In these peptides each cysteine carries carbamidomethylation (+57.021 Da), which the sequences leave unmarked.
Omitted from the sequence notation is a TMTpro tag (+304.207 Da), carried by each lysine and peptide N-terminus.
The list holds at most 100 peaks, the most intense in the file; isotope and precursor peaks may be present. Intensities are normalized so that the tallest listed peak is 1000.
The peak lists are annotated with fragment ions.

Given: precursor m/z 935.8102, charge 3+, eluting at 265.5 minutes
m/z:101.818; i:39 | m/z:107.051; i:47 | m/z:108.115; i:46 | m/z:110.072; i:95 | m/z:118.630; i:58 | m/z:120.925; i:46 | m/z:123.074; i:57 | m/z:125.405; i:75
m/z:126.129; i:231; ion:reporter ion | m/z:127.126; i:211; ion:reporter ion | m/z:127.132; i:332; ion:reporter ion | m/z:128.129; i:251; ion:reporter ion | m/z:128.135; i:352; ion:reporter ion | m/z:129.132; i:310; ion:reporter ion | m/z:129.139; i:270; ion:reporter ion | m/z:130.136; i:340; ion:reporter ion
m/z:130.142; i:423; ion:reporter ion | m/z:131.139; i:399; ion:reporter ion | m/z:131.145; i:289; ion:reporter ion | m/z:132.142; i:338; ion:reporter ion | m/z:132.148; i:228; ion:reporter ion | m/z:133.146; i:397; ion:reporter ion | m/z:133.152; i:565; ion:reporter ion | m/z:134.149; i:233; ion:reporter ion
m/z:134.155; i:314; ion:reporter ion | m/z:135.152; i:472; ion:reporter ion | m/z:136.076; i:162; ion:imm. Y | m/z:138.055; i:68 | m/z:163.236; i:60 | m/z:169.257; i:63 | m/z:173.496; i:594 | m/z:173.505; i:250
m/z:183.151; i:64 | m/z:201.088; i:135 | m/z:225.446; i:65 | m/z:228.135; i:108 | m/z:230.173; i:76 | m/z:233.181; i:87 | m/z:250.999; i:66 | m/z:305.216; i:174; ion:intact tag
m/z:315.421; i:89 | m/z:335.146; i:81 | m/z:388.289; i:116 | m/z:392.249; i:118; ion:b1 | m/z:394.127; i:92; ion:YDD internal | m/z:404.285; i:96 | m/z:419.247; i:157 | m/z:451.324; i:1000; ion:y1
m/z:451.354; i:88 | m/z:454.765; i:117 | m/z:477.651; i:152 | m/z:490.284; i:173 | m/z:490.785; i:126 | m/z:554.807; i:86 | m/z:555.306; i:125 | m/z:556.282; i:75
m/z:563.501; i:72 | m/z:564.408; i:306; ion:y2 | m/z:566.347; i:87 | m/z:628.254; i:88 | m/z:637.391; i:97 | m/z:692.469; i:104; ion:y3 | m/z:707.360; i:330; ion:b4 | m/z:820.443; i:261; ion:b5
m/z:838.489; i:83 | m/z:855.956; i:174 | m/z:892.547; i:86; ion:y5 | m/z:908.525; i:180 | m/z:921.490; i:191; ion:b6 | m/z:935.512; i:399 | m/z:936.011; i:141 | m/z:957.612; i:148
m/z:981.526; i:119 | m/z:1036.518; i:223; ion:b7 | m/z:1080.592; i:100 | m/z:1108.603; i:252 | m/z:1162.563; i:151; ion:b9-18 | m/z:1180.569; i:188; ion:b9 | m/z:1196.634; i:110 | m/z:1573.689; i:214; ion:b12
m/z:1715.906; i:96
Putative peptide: SAEDLTDGSYDDILNAEQLK
Posterior probability: 0.90
Runners-up: n/a
Chemical formula: C108[13C]14H195N25[15N]4O45; Theoretical neutral mass: 2804.4213 Da; Error: -4.5 ppm; Backbone bonds with an ion: 11 of 19; Taxon: Mus musculus; Measured neutral mass: 2804.409 Da; Order taken from the database: A2-D4, G8-S9, Y10-D12, I13-N15, A16-E17

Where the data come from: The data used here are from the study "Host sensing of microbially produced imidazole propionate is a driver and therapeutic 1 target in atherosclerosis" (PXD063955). In terms of species, the sample is from Mus musculus. Proteins were subjected to digestion with trypsin. Instrument: Orbitrap Fusion, HCD.